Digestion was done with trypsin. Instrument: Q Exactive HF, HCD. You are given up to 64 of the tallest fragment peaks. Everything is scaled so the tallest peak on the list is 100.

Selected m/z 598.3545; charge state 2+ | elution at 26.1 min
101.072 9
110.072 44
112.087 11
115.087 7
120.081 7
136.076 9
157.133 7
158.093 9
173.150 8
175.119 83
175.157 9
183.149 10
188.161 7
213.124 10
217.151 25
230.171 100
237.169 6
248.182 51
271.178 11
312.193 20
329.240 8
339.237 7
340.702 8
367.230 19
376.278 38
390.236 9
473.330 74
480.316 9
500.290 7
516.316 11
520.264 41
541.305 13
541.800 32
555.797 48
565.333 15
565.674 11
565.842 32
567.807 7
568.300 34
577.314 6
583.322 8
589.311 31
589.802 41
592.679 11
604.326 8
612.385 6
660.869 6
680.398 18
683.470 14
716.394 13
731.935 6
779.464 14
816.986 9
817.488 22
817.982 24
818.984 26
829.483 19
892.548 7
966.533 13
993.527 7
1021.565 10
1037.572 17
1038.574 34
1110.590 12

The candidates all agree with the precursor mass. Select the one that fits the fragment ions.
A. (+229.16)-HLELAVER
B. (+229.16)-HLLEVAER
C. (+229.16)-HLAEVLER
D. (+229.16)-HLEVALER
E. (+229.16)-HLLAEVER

C, (+229.16)-HLAEVLER. Per candidate, the matched b and y ions number 6 for A, 6 for B, 11 for C, 8 for D and 6 for E.

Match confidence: 0.98
Peak annotations:
175.119 → y1
516.316 → y4
716.394 → y6
829.483 → y7
367.230 → b1
480.316 → b2
680.398 → b4
340.702 → b4 2+
779.464 → b5
390.236 → b5 2+
892.548 → b6
158.093 → y1-NH3
339.237 → a1
110.072 → immonium H
112.087 → immonium R-NH3
230.171 → intact tag